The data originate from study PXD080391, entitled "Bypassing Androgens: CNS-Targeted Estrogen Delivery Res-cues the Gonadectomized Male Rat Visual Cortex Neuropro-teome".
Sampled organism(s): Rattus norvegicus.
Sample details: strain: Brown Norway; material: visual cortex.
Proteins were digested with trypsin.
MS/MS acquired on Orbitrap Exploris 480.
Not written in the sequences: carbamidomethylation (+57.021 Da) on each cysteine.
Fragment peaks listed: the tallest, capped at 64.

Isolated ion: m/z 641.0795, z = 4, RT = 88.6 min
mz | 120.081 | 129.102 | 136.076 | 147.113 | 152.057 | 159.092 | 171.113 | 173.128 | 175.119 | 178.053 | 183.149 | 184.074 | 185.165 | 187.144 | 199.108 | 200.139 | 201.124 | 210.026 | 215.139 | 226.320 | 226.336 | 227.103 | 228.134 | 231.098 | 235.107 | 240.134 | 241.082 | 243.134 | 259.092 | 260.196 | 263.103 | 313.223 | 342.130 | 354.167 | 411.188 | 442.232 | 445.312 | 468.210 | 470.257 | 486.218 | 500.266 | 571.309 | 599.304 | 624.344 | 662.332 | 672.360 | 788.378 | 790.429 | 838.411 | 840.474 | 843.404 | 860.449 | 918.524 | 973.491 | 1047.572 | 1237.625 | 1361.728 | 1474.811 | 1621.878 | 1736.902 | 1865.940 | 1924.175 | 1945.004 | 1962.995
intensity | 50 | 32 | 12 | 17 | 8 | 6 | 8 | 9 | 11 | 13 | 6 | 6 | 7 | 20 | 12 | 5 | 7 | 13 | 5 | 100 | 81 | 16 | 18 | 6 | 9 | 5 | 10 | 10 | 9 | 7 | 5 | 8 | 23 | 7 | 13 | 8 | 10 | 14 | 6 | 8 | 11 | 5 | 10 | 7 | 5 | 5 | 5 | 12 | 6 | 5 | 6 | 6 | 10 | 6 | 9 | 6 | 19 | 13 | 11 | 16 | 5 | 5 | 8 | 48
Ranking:
* EELGGLPEDFLNSLEKTEDGKLK (very strong, 99%)
Modified residues: none
Monoisotopic mass: 2560.2908 Da
Explained intensity: 48%
Bond coverage: 15 of 22
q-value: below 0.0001
From protein: Thimet oligopeptidase (Thop1, P24155)
Taxon: Rattus norvegicus
Fragment annotation: 120.081 immonium F, 129.102 y1-H2O, 147.113 y1, 228.134 internal LGG, 231.098 a2, 241.082 b2-H2O, 259.092 b2, 260.196 y2, 342.130 internal PED, 354.167 b3-H2O, 411.188 b4-H2O, 445.312 y4, 468.210 b5-H2O, 486.218 b5, 571.309 a6, 599.304 b6, 624.344 y11^2, 672.360 y6-NH3, 790.429 y7, 860.449 y15-NH3^2, 918.524 y8, 973.491 y17-NH3^2, 1047.572 y9, 1361.728 y12, 1474.811 y13, 1621.878 y14, 1736.902 y15, 1865.940 y16, 1945.004 y17-H2O, 1962.995 y17